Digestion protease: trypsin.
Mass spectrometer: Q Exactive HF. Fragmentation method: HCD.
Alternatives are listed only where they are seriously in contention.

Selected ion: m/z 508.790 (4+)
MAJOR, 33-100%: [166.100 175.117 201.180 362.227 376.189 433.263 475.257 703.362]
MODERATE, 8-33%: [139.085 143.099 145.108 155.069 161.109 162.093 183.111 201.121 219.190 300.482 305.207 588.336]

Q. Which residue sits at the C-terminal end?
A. Arginine, symbol R.

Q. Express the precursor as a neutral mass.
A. Evaluating 4 × (m/z − 1.00728) gives 2031.131 Da.

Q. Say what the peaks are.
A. 175.117 is y1+, 305.207 is cleaved tag, 362.227 is b1+, 376.189 is y3+, 433.263 is b2+, 475.257 is y4+, 588.336 is y5+, 703.362 is y6+

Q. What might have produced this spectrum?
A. (itraq8)-GAAK(itraq8)S(ph)LLDLVSNR (prob. 99%)

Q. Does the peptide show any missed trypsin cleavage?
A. Number missed: 1, directly after K4.

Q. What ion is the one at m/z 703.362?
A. m/z 703.362 is due to y6+, that is, the last 6 residues (DLVSNR), charge 1+.